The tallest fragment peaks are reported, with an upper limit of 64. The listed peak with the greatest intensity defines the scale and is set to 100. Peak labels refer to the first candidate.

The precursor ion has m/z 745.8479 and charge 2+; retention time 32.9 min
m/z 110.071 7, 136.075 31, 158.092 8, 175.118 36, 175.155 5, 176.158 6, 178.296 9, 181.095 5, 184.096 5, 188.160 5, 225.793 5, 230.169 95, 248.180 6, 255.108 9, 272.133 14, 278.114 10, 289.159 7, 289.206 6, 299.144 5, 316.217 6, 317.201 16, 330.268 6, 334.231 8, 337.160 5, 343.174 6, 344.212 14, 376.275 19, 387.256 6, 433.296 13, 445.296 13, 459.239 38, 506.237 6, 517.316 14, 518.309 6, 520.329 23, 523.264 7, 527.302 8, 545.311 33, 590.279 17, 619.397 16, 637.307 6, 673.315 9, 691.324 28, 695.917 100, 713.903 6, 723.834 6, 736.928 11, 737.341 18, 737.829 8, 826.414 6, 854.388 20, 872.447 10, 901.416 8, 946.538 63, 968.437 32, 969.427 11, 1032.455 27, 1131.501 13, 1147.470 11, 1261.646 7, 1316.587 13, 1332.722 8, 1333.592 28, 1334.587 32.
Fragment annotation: 175.118 y1 +R; 289.159 y2 +N; 523.264 y4 +YA; 637.307 y5 +N; 901.416 y7 +TY; 1032.455 y8 +M; 1147.470 y9 +D; 344.212 b1 +(+229.16)-N; 459.239 b2 +D; 590.279 b3 +M; 691.324 b4 +T; 854.388 b5 +Y; 968.437 b6 +N; 1131.501 b7 +Y; 1316.587 b9 +AN; 158.092 y1-NH3; 272.133 y2-NH3; 343.174 y3-NH3; 506.237 y4-NH3; 673.315 b4-H2O; 316.217 a1; 737.341 parent-NH3^2; 136.075 imm Y; 230.169 whole tag
Best hit: (+229.16)-NDMTYNYANR
ID confidence: 0.99
Precursor mass error: -0.7 ppm; Explained intensity: 45%; Order not shown by the fragments: none

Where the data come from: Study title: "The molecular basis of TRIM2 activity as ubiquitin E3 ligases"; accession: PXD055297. The study's record names Homo sapiens and Mus musculus. For digestion, trypsin was used. Fragmentation used: HCD.